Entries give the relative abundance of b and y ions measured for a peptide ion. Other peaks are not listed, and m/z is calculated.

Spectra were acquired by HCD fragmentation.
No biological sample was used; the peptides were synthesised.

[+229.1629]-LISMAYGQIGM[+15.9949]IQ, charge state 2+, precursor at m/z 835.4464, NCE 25
147.076 37 y1
260.160 79 y2
343.254 5 b1
407.196 17 y3
456.338 17 b2
464.217 37 y4
543.370 5 b3
577.301 27 y5
674.411 16 b4
705.360 4 y6
745.448 53 b5
762.381 11 y7
908.511 61 b6
925.445 7 y8
965.533 25 b7
996.482 3 y9
1093.591 100 b8
1206.675 80 b9
1263.697 31 b10
1410.732 35 b11
1523.816 8 b12

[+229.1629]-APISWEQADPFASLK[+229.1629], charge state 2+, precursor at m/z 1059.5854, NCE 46
301.207 100 b1
376.276 51 y1
398.260 26 b2
489.360 16 y2
511.344 23 b3
576.392 23 y3
598.376 25 b4
647.429 13 y4
784.456 7 b5
794.497 4 y5
891.550 22 y6
913.498 9 b6
1041.557 2 b7
1227.621 4 b9

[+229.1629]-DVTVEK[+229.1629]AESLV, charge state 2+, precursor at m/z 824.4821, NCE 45
231.170 5 y2
345.197 100 b1
444.266 31 b2
545.313 49 b3
565.845 9 b6++
601.363 6 b7++
644.382 19 b4
652.387 3 y10++
665.885 9 b8++
709.401 5 b9++
773.424 19 b5
875.540 3 y6
1004.583 2 y7
1103.651 1 y8

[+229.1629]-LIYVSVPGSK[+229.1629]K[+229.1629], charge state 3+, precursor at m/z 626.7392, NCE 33
343.254 33 b1
376.276 8 y1
410.786 4 y3++
456.338 27 b2
487.824 100 y5++
537.358 12 y6++
580.874 20 y7++
619.402 21 b3
630.408 25 y8++
711.940 43 y9++
718.470 16 b4
768.482 38 y10++
805.502 22 b5
877.587 6 y4
904.570 12 b6
974.640 47 y5
1160.740 5 y7

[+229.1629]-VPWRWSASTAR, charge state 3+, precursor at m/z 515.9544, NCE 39
175.119 92 y1
246.156 6 y2
329.239 100 b1
347.204 6 y3
384.740 33 b4++
426.291 7 b2
434.236 20 y4
505.273 32 y5
521.295 7 b6++
556.814 9 b7++
592.305 56 y6
600.330 24 b8++
609.312 85 y10++
612.371 19 b3
650.854 33 b9++
778.384 52 y7

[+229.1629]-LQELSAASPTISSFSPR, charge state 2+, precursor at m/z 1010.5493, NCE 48
175.119 40 y1
272.172 42 y2
343.254 100 b1
359.204 15 y3
471.313 64 b2
506.272 8 y4
593.304 10 y5
600.355 60 b3
680.336 8 y6
713.440 24 b4
793.420 6 y7
800.472 27 b5
871.509 22 b6
942.546 14 b7
991.521 7 y9
1029.578 7 b8
1078.553 3 y10
1149.590 2 y11
1220.627 3 y12
1420.743 2 y14

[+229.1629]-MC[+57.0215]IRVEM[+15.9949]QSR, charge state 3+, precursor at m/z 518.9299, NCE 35
175.119 78 y1
262.151 17 y2
361.211 30 b1
383.182 3 y6++
390.210 30 y3
395.717 63 b4++
445.251 8 b5++
509.772 100 b6++
521.241 91 b2
537.245 13 y4
583.290 24 b7++
597.790 4 y9++
634.325 28 b3
647.319 16 b8++
666.288 14 y5
690.835 17 b9++
765.356 9 y6

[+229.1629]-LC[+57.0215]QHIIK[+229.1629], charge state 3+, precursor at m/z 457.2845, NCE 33
343.254 5 b1
370.255 6 y4++
376.276 41 y1
384.705 64 b4++
441.247 10 b5++
489.360 100 y2
497.789 1 b6++
503.285 13 b2
514.300 1 y6++
602.444 27 y3
631.344 37 b3
739.503 2 y4
768.402 12 b4

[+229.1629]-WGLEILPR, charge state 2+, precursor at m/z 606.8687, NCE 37
175.119 23 y1
272.172 31 y2
385.256 8 y3
416.250 19 b1
473.271 13 b2
498.340 40 y4
586.355 21 b3
627.382 7 y5
715.398 100 b4
740.466 5 y6
797.488 42 y7
828.482 63 b5
941.566 32 b6

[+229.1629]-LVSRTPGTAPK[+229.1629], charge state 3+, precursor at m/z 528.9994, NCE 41
237.168 17 y2++
343.232 13 b4++
343.254 14 b1
376.276 34 y1
393.755 3 b5++
400.247 2 y6++
442.323 22 b2
450.771 1 y7++
470.793 2 b7++
473.328 100 y2
521.316 8 b8++
544.366 19 y3
556.835 7 b9++
572.338 5 y9++
605.361 2 b10++
621.872 11 y10++
645.413 7 y4
685.456 3 b4
702.435 12 y5
799.488 26 y6
900.535 5 y7
1041.625 3 b8
1112.662 6 b9

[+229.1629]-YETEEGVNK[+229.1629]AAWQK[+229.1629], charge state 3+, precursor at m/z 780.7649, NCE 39
376.276 100 y1
393.234 66 b1
504.334 70 y2
522.276 85 b2
595.377 10 y6++
623.324 29 b3
652.398 24 y7++
690.414 68 y3
701.932 5 y8++
730.443 32 y9++
752.366 39 b4
754.904 51 b9++
761.451 60 y4
790.422 46 b10++
794.964 16 y10++
825.941 36 b11++
832.488 47 y5
859.486 9 y11++
881.409 33 b5
910.009 17 y12++
918.980 10 b12++
938.430 37 b6
974.531 17 y13++
983.010 9 b13++
1037.499 22 b7
1151.542 15 b8
1303.789 7 y7